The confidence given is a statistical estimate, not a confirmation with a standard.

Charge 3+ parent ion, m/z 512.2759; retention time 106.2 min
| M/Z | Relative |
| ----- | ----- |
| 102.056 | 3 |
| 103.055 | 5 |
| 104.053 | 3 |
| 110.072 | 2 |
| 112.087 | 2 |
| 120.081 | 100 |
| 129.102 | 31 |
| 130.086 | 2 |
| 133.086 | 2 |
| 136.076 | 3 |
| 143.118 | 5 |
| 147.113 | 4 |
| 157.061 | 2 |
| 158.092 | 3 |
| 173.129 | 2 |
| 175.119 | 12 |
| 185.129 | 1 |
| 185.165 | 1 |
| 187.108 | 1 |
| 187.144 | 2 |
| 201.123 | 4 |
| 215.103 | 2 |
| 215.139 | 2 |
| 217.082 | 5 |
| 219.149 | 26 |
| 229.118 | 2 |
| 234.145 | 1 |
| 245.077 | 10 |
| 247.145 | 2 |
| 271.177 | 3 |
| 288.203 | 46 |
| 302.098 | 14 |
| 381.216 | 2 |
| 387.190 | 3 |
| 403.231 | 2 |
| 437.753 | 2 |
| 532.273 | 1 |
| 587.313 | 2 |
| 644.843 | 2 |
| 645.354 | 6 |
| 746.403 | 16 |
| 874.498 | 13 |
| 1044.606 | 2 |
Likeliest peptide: FVDEGIKTLEDLR
Confidence: high
Molecular formula: C68H111N17O23; Mass error: +1.3 ppm; Intensity explained: 80%; Bond coverage: 9 of 12; From protein: DNA polymerase beta (POLB, P06746); Measured neutral mass: 1533.806 Da; Stretches of unproven order: F1-V2, D3-E4, G5-I6
Marked peaks: 102.056: immonium E, 112.087: immonium R-NH3, 120.081: immonium F, 158.092: y1-NH3, 175.119: y1, 187.108: internal-VD-CO, 187.144: internal-TL-CO, 201.123: internal-DL-CO, 215.103: internal-VD, 215.139: internal-TL, 217.082: internal-DE-CO, 219.149: a2, 229.118: internal-DL, 245.077: internal-DE, 247.145: b2, 271.177: y2-NH3, 288.203: y2, 302.098: internal-DEG, 403.231: y3, 437.753: y7 2+, 532.273: y4, 644.843: y11 2+, 645.354: y5, 746.403: y6, 874.498: y7, 1044.606: y9

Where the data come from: The biological source of the sample is Homo sapiens. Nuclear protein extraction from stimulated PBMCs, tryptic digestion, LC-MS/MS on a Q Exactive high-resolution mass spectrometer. Experimental condition: material: peripheral blood mononuclear cells; treatment: inflammatory stimulation; extract: nuclear proteins; method: Q Exactive LC-MS/MS. The peptides come from proteins digested with trypsin. Which fragmentation method? HCD.